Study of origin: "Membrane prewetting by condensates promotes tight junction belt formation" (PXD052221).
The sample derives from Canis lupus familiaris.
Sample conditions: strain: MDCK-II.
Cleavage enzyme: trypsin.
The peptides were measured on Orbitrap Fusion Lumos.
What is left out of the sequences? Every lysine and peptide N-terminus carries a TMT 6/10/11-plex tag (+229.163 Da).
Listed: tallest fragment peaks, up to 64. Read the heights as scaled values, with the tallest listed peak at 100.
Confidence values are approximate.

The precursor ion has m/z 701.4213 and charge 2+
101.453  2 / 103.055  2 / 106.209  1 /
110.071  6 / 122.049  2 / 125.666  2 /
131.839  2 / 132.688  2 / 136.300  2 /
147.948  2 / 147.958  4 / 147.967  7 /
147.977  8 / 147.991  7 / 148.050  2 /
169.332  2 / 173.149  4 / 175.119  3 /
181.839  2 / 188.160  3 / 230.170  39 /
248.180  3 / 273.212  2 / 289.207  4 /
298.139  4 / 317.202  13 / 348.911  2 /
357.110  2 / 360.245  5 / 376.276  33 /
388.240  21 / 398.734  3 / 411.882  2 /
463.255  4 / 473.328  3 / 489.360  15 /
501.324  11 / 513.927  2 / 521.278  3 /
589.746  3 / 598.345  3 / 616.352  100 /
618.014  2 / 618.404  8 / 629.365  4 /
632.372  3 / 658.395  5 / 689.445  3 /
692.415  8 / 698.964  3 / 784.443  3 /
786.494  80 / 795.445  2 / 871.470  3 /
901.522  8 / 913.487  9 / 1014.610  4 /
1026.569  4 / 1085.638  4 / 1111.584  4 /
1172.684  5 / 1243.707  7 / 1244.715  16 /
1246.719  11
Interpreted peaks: 376.276 = y1 +K, 489.360 = y2 +L, 618.404 = y3 +E, 689.445 = y4 +A, 786.494 = y5 +P, 901.522 = y6 +D, 1014.610 = y7 +L, 1085.638 = y8 +A, 317.202 = b1 +S, 388.240 = b2 +A, 501.324 = b3 +L, 616.352 = b4 +D, 784.443 = b6 +PA, 913.487 = b7 +E, 1026.569 = b8 +L, 598.345 = b4-H2O, 289.207 = a1, 360.245 = a2, 473.328 = a3, 692.415 = parent-H2O²⁺, 298.139 = internal PAE, 230.170 = tag ion
Match: SALDPAELK
Posterior probability: 99%
Modifications: only the fixed ones
Mass error: -0.0 ppm
Bond coverage: 8 of 8
Observed mass: 1400.828 Da
Order not fixed by the main ion series: none